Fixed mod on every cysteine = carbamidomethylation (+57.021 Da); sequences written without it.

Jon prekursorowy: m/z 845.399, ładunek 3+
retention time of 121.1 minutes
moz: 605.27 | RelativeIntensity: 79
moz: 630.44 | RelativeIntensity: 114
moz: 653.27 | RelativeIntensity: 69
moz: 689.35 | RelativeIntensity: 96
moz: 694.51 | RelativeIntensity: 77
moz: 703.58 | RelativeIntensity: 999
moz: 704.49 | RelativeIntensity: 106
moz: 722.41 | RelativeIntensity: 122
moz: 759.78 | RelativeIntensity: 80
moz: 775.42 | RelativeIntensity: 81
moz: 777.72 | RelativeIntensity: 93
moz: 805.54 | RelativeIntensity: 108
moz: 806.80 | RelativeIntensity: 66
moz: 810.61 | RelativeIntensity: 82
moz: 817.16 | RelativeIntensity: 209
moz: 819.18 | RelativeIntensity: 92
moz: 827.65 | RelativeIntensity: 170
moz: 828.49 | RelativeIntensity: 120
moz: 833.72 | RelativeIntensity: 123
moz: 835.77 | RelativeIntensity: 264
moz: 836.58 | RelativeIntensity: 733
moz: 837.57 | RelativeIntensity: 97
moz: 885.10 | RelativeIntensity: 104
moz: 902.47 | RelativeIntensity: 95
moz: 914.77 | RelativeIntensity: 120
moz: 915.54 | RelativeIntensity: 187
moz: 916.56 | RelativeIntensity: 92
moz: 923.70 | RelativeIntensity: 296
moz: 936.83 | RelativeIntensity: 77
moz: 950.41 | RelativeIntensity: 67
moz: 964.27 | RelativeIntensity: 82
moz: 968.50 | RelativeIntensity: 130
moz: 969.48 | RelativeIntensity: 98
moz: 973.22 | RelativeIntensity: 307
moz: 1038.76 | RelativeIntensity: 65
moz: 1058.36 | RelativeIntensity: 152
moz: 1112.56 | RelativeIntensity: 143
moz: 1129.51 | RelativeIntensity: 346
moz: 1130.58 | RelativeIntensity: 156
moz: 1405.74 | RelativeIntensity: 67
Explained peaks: 689.35: b7, 694.51: y15-H2O++, 703.58: y15++, 722.41: y8, 759.78: y16++, 775.42: a8, 817.16: y17++, 902.47: b9, 923.70: y19++, 964.27: b20++ or y20-H2O++, 973.22: y20++, 1058.36: y22++, 1112.56: b11-NH3, 1129.51: b11, 1130.58: b11 13C, 1405.74: y15
Putative peptide: GSDCGIVNVNIPTN(+0.98)GAEIGGAFGGEK (confidence 0.80)

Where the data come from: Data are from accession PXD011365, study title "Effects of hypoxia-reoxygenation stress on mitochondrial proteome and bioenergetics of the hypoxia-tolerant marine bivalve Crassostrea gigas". The sample material stems from Magallana gigas. The sample: material: gill mitochondria; extract: phosphoprotein-enriched mitochondrial proteins. The enzyme used for digestion was trypsin. Fragment ions were generated by CID. Fragment m/z values are accurate only to about 0.5.